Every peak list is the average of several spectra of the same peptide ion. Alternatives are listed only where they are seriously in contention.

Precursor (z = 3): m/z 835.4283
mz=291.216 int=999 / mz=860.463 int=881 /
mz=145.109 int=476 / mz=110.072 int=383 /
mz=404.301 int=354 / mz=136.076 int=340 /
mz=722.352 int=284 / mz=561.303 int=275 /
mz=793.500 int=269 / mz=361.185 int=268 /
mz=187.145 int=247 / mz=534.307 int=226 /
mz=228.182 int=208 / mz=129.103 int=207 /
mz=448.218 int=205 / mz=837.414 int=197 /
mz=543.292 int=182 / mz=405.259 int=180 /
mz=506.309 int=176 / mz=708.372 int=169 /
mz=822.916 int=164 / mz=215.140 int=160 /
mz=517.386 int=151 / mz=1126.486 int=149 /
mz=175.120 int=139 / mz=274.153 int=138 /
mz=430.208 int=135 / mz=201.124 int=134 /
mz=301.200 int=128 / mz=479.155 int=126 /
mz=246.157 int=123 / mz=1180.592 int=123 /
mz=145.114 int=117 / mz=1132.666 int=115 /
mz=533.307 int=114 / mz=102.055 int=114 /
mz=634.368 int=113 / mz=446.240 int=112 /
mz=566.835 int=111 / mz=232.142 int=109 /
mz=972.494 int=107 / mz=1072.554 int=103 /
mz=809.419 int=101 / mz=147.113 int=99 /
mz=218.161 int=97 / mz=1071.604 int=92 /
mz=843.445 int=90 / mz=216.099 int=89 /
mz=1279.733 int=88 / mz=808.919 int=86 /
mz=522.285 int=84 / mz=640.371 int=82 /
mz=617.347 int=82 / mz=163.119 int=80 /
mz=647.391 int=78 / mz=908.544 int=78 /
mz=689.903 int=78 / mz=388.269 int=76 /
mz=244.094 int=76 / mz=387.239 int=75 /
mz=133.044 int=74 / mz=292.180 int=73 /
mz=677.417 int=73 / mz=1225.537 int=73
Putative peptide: [iTRAQ4plex]-TDSLFEC[Carbamidomethyl]EVFK[iTRAQ4plex]PEQTNK[iTRAQ4plex]
Confidence: 99%
Close rivals: nothing close
Monoisotopic mass: 2503.2630 Da | Share of listed intensity explained: 55% | Backbone bonds with an ion: 14 of 16 | Order not fixed by the main ion series: C7-E8, P12-E13
Fragment assignments:
291.216 y1 +K[iTRAQ4plex]
405.259 y2 +N
506.309 y3 +T
634.368 y4 +Q
860.463 y6 +PE
1132.666 y7 +K[iTRAQ4plex]
566.835 y7++
1279.733 y8 +F
640.371 y8++
689.903 y9++ +V
972.494 y13++
1072.554 y15++ +SL
246.157 b1 +[iTRAQ4plex]-T
361.185 b2 +D
448.218 b3 +S
561.303 b4 +L
708.372 b5 +F
837.414 b6 +E
1126.486 b8 +C[Carbamidomethyl]E
822.916 b11++ +VFK[iTRAQ4plex]
430.208 b3-H2O
543.292 b4-H2O
218.161 a1
533.307 a4
809.419 a6
201.124 SL internal
216.099 TN internal
102.055 imm. E
133.044 imm. C(cam)
145.109 cleaved tag

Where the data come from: Sample source (organism): Plasmodium falciparum. The experiment used HCD for fragmentation.